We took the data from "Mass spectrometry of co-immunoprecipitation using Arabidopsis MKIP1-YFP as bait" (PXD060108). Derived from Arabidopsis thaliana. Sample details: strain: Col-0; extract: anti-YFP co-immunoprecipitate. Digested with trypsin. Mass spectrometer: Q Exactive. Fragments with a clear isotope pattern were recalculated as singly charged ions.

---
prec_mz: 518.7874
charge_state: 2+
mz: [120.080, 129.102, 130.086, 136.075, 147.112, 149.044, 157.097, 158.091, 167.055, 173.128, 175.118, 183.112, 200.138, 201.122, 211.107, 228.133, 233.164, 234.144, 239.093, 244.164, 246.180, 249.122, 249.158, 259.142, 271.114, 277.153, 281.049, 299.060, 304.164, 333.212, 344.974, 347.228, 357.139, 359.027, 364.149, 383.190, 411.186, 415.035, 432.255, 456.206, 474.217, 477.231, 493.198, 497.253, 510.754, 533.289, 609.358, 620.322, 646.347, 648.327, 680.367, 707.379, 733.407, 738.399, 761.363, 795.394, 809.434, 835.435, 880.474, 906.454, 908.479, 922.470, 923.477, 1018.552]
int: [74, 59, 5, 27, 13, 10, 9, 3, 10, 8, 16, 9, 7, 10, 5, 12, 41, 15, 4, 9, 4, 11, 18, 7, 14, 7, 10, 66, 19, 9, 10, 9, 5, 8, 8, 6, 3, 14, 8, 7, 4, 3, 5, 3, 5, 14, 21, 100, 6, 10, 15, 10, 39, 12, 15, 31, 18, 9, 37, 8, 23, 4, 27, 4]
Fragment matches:
* 120.080 = imm F
* 129.102 = a2
* 130.086 = y1-NH3
* 147.112 = y1
* 157.097 = b2
* 246.180 = y2
* 304.164 = b3
* 347.228 = y3
* 533.289 = y5
* 620.322 = y6
* 733.407 = y7
* 880.474 = y8
Proposed peptide: GVFISGETVK (secure)
PTMs: none
Formula: C47H77N11O15
Theoretical neutral mass: 1035.5601 Da
Matched intensity: 38%
Backbone bonds with an ion: 7 of 9
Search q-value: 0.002
Observed mass: 1035.560 Da
Order taken from the database: G1-V2, G6-E7